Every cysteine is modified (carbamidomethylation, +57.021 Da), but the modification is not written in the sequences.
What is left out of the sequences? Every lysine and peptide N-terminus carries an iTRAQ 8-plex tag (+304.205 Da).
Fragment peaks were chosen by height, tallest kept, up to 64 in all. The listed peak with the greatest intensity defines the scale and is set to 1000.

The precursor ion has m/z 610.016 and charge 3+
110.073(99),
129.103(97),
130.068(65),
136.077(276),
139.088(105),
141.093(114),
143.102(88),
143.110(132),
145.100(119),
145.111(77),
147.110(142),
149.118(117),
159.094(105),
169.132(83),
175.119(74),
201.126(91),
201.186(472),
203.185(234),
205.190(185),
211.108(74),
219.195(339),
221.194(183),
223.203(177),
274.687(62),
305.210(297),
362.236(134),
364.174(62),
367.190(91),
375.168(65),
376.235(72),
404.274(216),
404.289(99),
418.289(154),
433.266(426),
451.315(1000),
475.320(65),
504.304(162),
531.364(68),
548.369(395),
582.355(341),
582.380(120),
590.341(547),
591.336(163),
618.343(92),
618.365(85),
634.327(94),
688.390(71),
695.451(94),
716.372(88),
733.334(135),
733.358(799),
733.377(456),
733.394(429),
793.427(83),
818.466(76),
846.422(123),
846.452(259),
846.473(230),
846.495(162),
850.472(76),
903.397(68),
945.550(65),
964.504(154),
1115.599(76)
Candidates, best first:
  QANDLVSTLMK, confident
PTMs: only the fixed ones
Formula: C65[13C]14H138N20[15N]2O24S
Bond coverage: 8 of 10
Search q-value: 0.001
Species: Felis catus
Precursor neutral mass: 1827.026 Da
Identified fragments: 451.315 y1 | 590.341 a3 | 733.377 b4 | 433.266 b1 | 582.355 y2 | 305.210 intact tag | 846.452 b5 | 504.304 b2 | 695.451 y3 | 618.343 b3 | 1115.599 b8-H2O | 818.466 a5

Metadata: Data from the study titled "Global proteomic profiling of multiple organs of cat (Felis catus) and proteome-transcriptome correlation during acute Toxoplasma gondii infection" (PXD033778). In terms of species, the sample is from Felis catus. Conditions of this sample: time: 7 days post-infection. Digestion was done with trypsin. Instrument used: TripleTOF 5600.